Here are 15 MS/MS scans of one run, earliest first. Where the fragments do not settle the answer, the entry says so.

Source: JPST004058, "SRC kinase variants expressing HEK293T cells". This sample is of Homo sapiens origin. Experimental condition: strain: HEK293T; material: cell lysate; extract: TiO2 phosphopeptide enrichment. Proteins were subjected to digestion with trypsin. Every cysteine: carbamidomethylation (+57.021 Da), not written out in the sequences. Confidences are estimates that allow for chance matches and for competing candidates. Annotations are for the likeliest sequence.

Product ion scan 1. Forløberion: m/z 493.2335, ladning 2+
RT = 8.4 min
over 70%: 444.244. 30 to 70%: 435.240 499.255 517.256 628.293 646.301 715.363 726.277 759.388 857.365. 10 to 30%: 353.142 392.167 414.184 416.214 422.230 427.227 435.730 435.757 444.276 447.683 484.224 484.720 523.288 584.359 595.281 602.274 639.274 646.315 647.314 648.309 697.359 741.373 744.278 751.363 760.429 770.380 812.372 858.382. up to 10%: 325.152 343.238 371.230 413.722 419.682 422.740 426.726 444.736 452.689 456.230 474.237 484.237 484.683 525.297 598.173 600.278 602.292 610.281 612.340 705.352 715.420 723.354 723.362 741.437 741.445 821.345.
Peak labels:
744.28	y(6)
857.37	y(7) +I
371.23	b(3) +KIE
639.27	b(5) +TS[Phospho]
416.21	y(4)-98
517.26	y(5)-98
646.30	y(6)-98
726.28	y(6)-18
759.39	y(7)-98
612.34	b(6)-98
741.37	b(7)-98
821.35	b(7)-18
343.24	a(3)
444.24	precursor-98^2+
484.22	precursor-18^2+
484.72	precursor-17^2+
Peptide: KIETS[Phospho]AEK (probable); or KIET[Phospho]SAEK (unlikely)
These differ only in where the modification sits.
Modified residues: phosphorylation on S5 | Mass error: -0.5 ppm | Matched intensity: 39% | Order not fixed by the main ion series: T4-S5, A6-K8

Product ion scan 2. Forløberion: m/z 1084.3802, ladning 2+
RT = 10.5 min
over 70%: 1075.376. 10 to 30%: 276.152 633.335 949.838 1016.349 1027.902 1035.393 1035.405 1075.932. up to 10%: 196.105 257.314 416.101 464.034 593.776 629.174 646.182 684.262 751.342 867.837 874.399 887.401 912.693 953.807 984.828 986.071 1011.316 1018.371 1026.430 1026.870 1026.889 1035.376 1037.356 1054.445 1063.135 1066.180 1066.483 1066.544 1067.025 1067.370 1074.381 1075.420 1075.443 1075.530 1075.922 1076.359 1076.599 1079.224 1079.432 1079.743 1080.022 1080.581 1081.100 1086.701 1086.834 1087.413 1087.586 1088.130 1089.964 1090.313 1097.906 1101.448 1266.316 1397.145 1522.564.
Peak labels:
276.15	y(2) +EK
1522.56	y(13)
867.84	y(15)^2+ +PD
646.18	b(5)
1011.32	b(17)^2+
874.40	y(8)-18
416.10	b(3)-18
1035.39	precursor-98^2+
1075.38	precursor-18^2+
Peptide: EHS[Phospho]PDSDAY[Phospho]NSGDDKNEK (possible); or EHS[Phospho]PDSDAYNS[Phospho]GDDKNEK (unlikely)
These differ only in where the modification sits.

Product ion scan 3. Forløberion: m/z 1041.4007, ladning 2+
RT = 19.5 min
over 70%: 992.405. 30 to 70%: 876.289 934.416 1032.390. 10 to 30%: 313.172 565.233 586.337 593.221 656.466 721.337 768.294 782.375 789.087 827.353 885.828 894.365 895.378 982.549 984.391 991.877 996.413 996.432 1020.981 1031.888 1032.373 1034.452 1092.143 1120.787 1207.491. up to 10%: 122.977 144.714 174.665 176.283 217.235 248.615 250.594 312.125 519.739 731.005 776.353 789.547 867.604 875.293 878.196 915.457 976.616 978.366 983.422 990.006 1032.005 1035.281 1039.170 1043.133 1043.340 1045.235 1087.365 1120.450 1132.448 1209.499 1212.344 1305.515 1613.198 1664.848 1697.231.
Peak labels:
894.37	y(8)
1207.49	y(11) +PDT
885.83	y(16)^2+
312.13	b(3) +SHS
875.29	b(8)
1087.37	b(10) +PD
565.23	b(6)-98
992.41	precursor-98^2+
1032.39	precursor-18^2+
Peptide: SHSPSS[Phospho]PDPDTPSPVGDS[Phospho]R (unlikely); or SHSPS[Phospho]SPDPDTPSPVGDS[Phospho]R (unlikely); or SHSPSS[Phospho]PDPDTPS[Phospho]PVGDSR (unlikely); or SHSPS[Phospho]SPDPDTPS[Phospho]PVGDSR (unlikely)
These differ only in where the modification sits.

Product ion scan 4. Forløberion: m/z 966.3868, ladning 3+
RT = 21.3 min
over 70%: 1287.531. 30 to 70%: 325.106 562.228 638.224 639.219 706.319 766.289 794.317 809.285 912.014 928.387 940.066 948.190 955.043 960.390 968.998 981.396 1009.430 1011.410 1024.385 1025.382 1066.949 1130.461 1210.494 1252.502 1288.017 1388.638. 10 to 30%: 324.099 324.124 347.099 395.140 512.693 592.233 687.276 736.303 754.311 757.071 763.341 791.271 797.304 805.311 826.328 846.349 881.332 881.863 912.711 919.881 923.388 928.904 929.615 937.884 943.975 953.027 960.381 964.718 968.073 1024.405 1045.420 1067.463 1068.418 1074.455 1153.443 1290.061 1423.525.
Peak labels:
592.23	y(4)
809.29	y(6) +GC
1024.39	y(9) +SGA
512.69	y(9)^2+
562.23	y(10)^2+ +V
1210.49	y(11) +S
1130.46	y(20)^2+
1287.53	y(23)^2+ +ADQ
324.10	b(2) +YC
395.14	b(3) +A
638.22	b(5) +DQ
766.29	b(6) +Q
736.30	b(12)^2+
1009.43	b(18)^2+
1153.44	b(21)^2+ +AGC
791.27	y(6)-18
754.31	y(14)-18^2+
928.39	b(16)-18^2+
960.38	precursor-18^3+
347.10	internal CAD
706.32	internal PENHEV
1025.38	y(9) 13C
Peptide: YCADQQPENHEVDTSVSGAGCTTY[Phospho]K (probable)
Modified residues: phosphorylation on Y24 | Mass error: +2.4 ppm | Matched intensity: 40% | Order not fixed by the main ion series: Y1-C2, D4-Q5, P7-V12, D13-T14, S17-G18, G20-C21, T22-K25

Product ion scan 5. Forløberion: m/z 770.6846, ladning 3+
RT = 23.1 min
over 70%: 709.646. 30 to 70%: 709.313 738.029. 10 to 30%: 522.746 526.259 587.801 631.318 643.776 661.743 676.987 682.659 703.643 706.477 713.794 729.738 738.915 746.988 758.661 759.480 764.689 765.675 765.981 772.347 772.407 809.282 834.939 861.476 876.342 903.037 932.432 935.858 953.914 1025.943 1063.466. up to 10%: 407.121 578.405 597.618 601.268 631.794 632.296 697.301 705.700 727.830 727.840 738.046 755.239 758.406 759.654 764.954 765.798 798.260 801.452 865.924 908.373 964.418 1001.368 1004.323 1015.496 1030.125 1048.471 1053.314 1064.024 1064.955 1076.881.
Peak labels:
758.41	y(8)
631.79	y(12)^2+
964.42	y(18)^2+
1063.47	y(20)^2+ +PT
709.31	y(20)^3+
1048.47	b(10)
908.37	y(9)-17
526.26	y(11)-98^2+
727.84	b(14)-98^2+
738.03	precursor-98^3+
764.69	precursor-18^3+
632.30	y(12)^2+ 13C
709.65	y(20)^3+ 13C
Peptide: ALPTSKPEGS[Phospho]LHSS[Phospho]PVGPSSSK (unlikely); or ALPTS[Phospho]KPEGSLHSS[Phospho]PVGPSSSK (unlikely); or ALPTS[Phospho]KPEGSLHS[Phospho]SPVGPSSSK (unlikely); or ALPTSKPEGS[Phospho]LHS[Phospho]SPVGPSSSK (unlikely)
These differ only in where the modification sits.

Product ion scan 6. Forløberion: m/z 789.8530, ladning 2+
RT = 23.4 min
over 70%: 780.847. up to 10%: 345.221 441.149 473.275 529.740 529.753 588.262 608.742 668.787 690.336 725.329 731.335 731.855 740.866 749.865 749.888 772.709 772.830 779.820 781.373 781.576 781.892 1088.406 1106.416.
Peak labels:
345.22	y(3) +GLR
473.28	y(4) +Q
529.74	y(8)^2+
668.79	y(10)^2+ +YD
725.33	y(11)^2+ +L
1106.42	b(8)
1088.41	b(8)-18
608.74	b(9)-18^2+
740.87	precursor-98^2+
780.85	precursor-18^2+
Peptide: ELYDRY[Phospho]GEQGLR (probable)
Modified residues: phosphorylation on Y6 | Mass error: +2.5 ppm | Matched intensity: 81% | Order not fixed by the main ion series: Y3-D4, R5-E8, G10-R12

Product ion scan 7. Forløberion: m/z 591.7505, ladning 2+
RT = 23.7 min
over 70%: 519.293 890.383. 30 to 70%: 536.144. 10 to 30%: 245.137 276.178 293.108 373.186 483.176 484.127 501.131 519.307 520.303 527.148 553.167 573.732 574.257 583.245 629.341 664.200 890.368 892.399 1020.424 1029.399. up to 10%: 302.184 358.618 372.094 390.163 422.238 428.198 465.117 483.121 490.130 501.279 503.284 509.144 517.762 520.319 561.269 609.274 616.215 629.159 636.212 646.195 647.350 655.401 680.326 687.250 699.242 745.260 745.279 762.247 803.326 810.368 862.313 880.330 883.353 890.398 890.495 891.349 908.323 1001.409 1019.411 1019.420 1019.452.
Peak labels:
422.24	y(4)
519.29	y(5) +P
647.35	y(6) +Q
890.38	y(7) +Y[Phospho]
1019.42	y(8) +E
293.11	b(2) +YE
536.14	b(3) +Y[Phospho]
664.20	b(4) +Q
908.32	b(6) +PF
1001.41	y(8)-18
646.20	b(4)-18
880.33	a(6)
372.09	internal Y[Phospho]Q
373.19	internal QPF
616.22	internal Y[Phospho]QPF
Peptide: YEY[Phospho]QPFAGK (confident)
Modified residues: phosphorylation on Y3 | Mass error: +5.9 ppm | Matched intensity: 44% | Order not fixed by the main ion series: A7-K9

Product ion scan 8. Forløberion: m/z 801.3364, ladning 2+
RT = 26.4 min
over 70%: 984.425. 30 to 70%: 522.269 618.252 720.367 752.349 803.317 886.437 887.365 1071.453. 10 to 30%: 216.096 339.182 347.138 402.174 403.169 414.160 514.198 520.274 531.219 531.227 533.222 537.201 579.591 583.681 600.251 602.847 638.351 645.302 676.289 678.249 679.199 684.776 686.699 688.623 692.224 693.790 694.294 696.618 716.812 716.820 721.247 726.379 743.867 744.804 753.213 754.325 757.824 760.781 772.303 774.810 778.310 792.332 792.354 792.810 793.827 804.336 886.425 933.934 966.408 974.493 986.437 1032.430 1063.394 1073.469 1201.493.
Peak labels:
522.27	y(4)
720.37	y(6) +PT
887.37	y(7) +S[Phospho]
984.43	y(8) +P
1071.45	y(9) +S
693.79	y(11)^2+ +WE
757.82	y(12)^2+ +Q
216.10	b(2) +SQ
402.17	b(3) +W
531.22	b(4) +E
618.25	b(5) +S
886.44	y(8)-98
966.41	y(8)-18
684.78	y(11)-18^2+
514.20	b(4)-17
600.25	b(5)-18
1063.39	b(9)-17
752.35	precursor-98^2+
792.33	precursor-18^2+
792.81	precursor-17^2+
694.29	y(11)^2+ 13C
Peptide: SQWESPS[Phospho]PTPSYR (confident)
Modified residues: phosphorylation on S7 | Mass error: +1.5 ppm | Matched intensity: 52% | Order not fixed by the main ion series: P8-T9, P10-R13

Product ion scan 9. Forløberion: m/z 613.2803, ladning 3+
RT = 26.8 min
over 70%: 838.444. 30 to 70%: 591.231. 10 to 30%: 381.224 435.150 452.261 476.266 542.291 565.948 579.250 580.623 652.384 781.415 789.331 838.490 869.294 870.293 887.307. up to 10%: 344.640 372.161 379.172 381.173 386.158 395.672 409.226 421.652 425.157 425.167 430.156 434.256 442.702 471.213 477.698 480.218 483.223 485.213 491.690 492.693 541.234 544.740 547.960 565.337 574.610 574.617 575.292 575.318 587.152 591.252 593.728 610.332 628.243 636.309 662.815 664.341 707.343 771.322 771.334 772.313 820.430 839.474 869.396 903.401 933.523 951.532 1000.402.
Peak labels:
381.22	y(3) +PHK
452.26	y(4) +A
565.34	y(5) +L
652.38	y(6) +S
781.42	y(7) +E
838.44	y(8) +G
951.53	y(9) +L
476.27	y(9)^2+
575.32	y(11)^2+ +PT
707.34	y(13)^2+ +PS[Phospho]
425.16	b(3) +TRS[Phospho]
887.31	b(7)
1000.40	b(8) +L
593.73	b(10)^2+ +GE
820.43	y(8)-18
933.52	y(9)-18
591.23	b(5)-98
344.64	b(6)-98^2+
789.33	b(7)-98
869.29	b(7)-18
870.29	b(7)-17
435.15	b(7)-18^2+
491.69	b(8)-18^2+
480.22	b(9)-98^2+
544.74	b(10)-98^2+
628.24	b(11)-18^2+
580.62	precursor-98^3+
Peptide: TRS[Phospho]PS[Phospho]PTLGESLAPHK (probable); or T[Phospho]RSPS[Phospho]PTLGESLAPHK (unlikely)
These differ only in where the modification sits.
Modified residues: phosphorylation on S3 and phosphorylation on S5 | Mass error: +1.0 ppm | Matched intensity: 62% | Order not fixed by the main ion series: T1-S3, P4-S5, P6-T7, P14-K16

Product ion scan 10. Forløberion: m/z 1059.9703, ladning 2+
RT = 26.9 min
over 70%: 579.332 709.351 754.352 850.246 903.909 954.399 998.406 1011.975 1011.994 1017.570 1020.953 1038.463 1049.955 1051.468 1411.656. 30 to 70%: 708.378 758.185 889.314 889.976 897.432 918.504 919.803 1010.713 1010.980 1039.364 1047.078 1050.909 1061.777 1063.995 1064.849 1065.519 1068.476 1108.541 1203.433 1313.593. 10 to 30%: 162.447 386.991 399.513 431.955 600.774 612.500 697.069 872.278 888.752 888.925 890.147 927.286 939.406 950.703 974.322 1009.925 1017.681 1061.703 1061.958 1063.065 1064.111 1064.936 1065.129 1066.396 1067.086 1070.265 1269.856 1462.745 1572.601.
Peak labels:
708.38	b(6)
918.50	b(8) +PI
1017.57	b(9) +V
1313.59	y(11)-98
1010.98	precursor-98^2+
1051.47	precursor-17^2+
Peptide: IVETHQPIVET[Phospho]Y[Phospho]YGPGR (unlikely); or IVETHQPIVET[Phospho]YY[Phospho]GPGR (unlikely); or IVETHQPIVETY[Phospho]Y[Phospho]GPGR (unlikely)
These differ only in where the modification sits.

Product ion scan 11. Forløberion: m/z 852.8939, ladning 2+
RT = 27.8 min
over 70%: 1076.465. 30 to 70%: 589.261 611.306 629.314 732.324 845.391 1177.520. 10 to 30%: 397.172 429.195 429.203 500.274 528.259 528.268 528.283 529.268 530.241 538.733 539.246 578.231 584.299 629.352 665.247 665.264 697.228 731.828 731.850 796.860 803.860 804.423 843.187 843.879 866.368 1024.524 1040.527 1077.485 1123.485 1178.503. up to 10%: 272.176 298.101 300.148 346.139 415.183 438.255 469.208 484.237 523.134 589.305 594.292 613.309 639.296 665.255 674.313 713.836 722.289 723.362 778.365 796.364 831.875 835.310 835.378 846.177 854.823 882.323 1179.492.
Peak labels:
578.23	y(4)
665.26	y(5) +S
1076.47	y(9)
538.73	y(9)^2+
1177.52	y(10) +T
589.26	y(10)^2+
731.83	y(13)^2+ +GEV
429.20	b(4)
528.27	b(5) +V
629.31	b(6) +T
1040.53	b(10)
611.31	b(6)-18
500.27	a(5)
843.88	precursor-18^2+
415.18	internal EGEV
Peptide: LEGEVTPNSLSTSY[Phospho]K (likely); or LEGEVTPNSLSTS[Phospho]YK (unlikely); or LEGEVTPNSLS[Phospho]TSYK (unlikely)
These differ only in where the modification sits.

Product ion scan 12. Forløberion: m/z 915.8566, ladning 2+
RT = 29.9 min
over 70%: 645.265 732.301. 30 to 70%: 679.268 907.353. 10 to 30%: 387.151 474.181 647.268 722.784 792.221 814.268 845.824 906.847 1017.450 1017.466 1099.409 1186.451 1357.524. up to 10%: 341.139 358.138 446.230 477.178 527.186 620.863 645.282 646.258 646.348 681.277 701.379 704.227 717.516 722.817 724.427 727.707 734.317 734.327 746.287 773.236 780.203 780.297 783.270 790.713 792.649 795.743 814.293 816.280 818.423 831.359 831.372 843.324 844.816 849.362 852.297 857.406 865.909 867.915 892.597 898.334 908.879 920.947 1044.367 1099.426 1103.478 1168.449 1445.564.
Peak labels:
477.18	y(3) +Y[Phospho]SK
645.27	y(5) +PA
732.30	y(6) +S
831.36	y(7) +V
1017.45	y(8) +W
1357.52	y(10) +PY[Phospho]
679.27	y(10)^2+
722.78	y(11)^2+ +S
780.30	y(12)^2+ +D
844.82	y(13)^2+ +E
387.15	b(4)
474.18	b(5) +S
814.27	b(7) +PY[Phospho]
1099.41	b(9) +WV
1186.45	b(10) +S
1168.45	b(10)-18
906.85	precursor-18^2+
907.35	precursor-17^2+
Peptide: AAEDSPY[Phospho]WVSPAY[Phospho]SK (confident)
Modified residues: phosphorylation on Y7 and phosphorylation on Y13 | Mass error: +2.0 ppm | Matched intensity: 56% | Order not fixed by the main ion series: P6-Y7, P11-A12, Y13-K15

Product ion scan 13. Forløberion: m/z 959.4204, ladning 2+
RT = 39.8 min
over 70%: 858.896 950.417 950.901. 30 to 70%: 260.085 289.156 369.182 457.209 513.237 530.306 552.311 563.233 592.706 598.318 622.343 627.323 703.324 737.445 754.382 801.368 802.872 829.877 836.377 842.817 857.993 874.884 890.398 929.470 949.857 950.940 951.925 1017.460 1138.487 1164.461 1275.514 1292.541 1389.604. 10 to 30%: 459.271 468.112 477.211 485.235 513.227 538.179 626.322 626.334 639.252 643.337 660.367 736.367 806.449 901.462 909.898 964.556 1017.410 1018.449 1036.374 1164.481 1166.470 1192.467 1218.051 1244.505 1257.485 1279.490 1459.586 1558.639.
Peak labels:
289.16	y(2) +NR
459.27	y(4) +VA
530.31	y(5) +A
1017.41	y(8) +DY[Phospho]E
1164.48	y(9) +F
1292.54	y(10) +Q
703.32	y(11)^2+ +L
801.37	y(13)^2+ +PV
829.88	y(14)^2+ +G
260.09	b(3) +DSG
513.23	b(6) +GPV
626.32	b(7) +L
754.38	b(8) +Q
901.46	b(9) +F
1459.59	b(13)
1558.64	b(14) +V
1275.51	y(10)-17
736.37	b(8)-18
485.24	a(6)
950.42	precursor-18^2+
950.90	precursor-17^2+
Peptide: DSGGPVLQFDY[Phospho]EAVANR (confident)
Modified residues: phosphorylation on Y11 | Mass error: -2.3 ppm | Matched intensity: 35% | Order not fixed by the main ion series: D1-G3, P5-V6, D10-E12, N16-R17

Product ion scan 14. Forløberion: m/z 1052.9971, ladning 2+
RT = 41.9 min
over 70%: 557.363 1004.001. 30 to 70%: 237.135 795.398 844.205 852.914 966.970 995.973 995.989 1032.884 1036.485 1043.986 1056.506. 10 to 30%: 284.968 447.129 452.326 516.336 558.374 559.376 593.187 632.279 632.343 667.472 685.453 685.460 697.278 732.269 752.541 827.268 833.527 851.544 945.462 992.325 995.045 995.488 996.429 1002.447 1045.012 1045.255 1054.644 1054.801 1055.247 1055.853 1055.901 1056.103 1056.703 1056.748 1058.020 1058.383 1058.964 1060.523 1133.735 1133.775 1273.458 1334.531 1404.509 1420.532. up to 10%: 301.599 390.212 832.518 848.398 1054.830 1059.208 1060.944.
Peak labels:
557.36	y(5)
685.46	y(6) +K
832.52	y(7) +F
795.40	y(13)^2+
852.91	y(14)^2+ +D
966.97	y(16)^2+ +ID
995.49	y(17)^2+ +G
732.27	b(7)
1273.46	b(11)
1420.53	b(12) +F
1004.00	precursor-98^2+
1043.99	precursor-18^2+
995.99	y(17)^2+ 13C
Peptide: DGIDDESY[Phospho]GQIFKPIISK (probable)
Modified residues: phosphorylation on Y8 | Mass error: +1.5 ppm | Matched intensity: 33% | Order not fixed by the main ion series: I3-D4, E6-S7, Y8-I11, P14-K18

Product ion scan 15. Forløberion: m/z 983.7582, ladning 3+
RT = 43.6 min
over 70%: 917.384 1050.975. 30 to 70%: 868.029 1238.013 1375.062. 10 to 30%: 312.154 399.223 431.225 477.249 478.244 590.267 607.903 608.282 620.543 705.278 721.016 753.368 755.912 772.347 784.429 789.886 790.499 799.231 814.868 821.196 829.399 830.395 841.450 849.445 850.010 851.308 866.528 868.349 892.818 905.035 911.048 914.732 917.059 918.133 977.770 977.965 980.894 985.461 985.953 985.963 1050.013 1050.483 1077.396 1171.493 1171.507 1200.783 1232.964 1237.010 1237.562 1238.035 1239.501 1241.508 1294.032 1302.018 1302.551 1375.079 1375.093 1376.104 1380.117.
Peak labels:
772.35	y(13)^2+
985.46	y(17)^2+
1171.49	y(19)^2+ +Y[Phospho]E
1237.01	y(20)^2+ +M
868.03	y(21)^3+ +E
1375.06	y(22)^2+ +F
608.28	b(5)
851.31	b(6) +Y[Phospho]
1077.40	b(8) +EP
590.27	b(5)-18
977.77	precursor-18^3+
985.95	y(17)^2+ 13C
985.96	y(17)^2+ 13C
Peptide: SIFEMY[Phospho]EPSELESSHLTDQDNEIR (probable)
Modified residues: phosphorylation on Y6 | Mass error: +3.5 ppm | Matched intensity: 21% | Order not fixed by the main ion series: S1-I2, S9-L11, E12-R24